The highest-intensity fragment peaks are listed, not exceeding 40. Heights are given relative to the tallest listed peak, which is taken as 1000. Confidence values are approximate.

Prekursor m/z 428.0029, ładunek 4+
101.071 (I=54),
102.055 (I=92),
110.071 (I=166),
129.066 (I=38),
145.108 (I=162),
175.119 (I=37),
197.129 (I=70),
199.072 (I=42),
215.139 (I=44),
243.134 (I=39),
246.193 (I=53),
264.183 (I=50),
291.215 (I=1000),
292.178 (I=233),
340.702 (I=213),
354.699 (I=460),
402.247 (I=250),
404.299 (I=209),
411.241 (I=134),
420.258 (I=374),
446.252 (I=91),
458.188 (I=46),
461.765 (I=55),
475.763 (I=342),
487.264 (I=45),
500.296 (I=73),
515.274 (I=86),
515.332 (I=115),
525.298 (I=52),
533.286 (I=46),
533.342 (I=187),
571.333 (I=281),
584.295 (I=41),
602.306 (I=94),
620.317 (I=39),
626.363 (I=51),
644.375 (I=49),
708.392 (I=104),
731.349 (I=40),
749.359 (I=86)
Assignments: imm(Q) 101.071; imm(E) 102.055; imm(H) 110.071; tag ion 145.108; int LE-CO 215.139; int LE 243.134; y1 291.215; b5++ 354.699; y2 404.299; b6++ 411.241; b7++ 475.763; b3 500.296; y3-NH3 515.332; b8++ 525.298; b4 571.333; b5 708.392
Leading candidate: (itraq4)-LNQAHLEVQQLK(itraq4)
Posterior probability: 0.99
Molecular formula: C70[13C]6H129N21[15N]2O21
Calculated mass: 1707.9875 Da
Error: -2.9 ppm
Backbone bonds with an ion: 8 of 11
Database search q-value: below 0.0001
From protein: Outer dense fiber protein 2 (Odf2, A3KGV1)
Location: 522-533
Species: Mus musculus

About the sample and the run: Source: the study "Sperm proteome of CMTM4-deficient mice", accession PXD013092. Sample source (organism): Mus musculus. Experimental condition: material: sperm; itraq mix: Cmtm4 knockout and wild type. Proteins were proteolysed with trypsin. Note that the instrument was Q Exactive.